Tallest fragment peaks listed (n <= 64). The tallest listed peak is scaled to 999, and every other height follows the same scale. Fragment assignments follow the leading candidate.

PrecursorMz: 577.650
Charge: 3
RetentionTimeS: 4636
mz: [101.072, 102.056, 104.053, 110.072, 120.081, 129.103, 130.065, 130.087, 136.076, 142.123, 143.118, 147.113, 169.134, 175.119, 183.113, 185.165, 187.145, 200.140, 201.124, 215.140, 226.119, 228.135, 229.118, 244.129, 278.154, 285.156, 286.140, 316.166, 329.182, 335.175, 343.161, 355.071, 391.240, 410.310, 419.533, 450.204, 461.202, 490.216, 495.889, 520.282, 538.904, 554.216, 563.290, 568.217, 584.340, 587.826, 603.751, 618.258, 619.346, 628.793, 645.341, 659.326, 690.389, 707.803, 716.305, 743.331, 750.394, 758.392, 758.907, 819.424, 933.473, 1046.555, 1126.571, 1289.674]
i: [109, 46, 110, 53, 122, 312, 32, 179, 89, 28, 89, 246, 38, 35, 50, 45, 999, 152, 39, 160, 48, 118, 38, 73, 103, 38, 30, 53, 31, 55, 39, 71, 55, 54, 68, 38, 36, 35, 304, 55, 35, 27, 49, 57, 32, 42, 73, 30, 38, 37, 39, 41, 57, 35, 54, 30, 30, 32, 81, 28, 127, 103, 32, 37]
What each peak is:
ion	m/z
immonium E	102.056
immonium M	104.053
y1-18	129.103
y1-17	130.087
y1	147.113
a2	187.145
internal LN-28	200.140
internal LD-28	201.124
b2	215.140
internal LN	228.135
internal LD	229.118
internal DK	244.129
y2	278.154
b3	329.182
internal NLD	343.161
y3	391.240
y4	520.282
y10^2	587.826
y5	619.346
y11^2	645.341
y6	690.389
y13-17^2	750.394
y13^2	758.907
y7	819.424
y8	933.473
y9	1046.555
y11	1289.674
Possible peptides:
- TLNLDKINEAVELMK	secure, 99%
Formula: C75H131N19O25S
Protein: Alcohol dehydrogenase 6 (ADH6, P28332)
Location: 350-364
Protein's organism: Homo sapiens
Stretches of unproven order: T1-L2

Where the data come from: The sample material stems from Homo sapiens. Sample conditions: material: liver tissue; method: LC-MS/MS, Q Exactive HF. The method of fragmentation was HCD.